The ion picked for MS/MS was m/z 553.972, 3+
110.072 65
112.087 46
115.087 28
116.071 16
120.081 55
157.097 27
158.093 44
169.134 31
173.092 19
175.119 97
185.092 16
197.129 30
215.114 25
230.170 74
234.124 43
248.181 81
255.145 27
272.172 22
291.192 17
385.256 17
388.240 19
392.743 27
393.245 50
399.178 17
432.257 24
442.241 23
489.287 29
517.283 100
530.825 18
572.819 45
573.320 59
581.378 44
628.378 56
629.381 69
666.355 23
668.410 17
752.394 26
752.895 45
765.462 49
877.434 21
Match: (tmt)-TGEPFDRPVTVGR
Confidence in the match: firm, 99%
Alternative assignments: -
Modified residues: a TMT 6/10/11-plex tag on the N-terminus
Formula: C70[13C]4H119N20[15N]O22
Calculated monoisotopic mass: 1658.8943 Da
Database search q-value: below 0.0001
Order taken from the database: T1-G2, P4-D6, P8-V9, T10-G12
Peaks accounted for: 112.09 = imm(R-NH3) | 120.08 = imm(F) | 158.09 = y1-NH3 | 175.12 = y1 | 215.11 = y2-NH3 | 230.17 = whole tag | 388.24 = b2 | 392.74 = y7++ | 432.26 = y4 | 489.29 = a3 | 517.28 = b3 | 628.38 = y6

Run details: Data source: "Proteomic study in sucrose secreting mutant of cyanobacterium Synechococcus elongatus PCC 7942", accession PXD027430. The sample originates from Synechococcus elongatus PCC 7942 = FACHB-805. Conditions of this sample: strain: PCC 7942. enzyme=trypsin. Spectra from Q Exactive HF.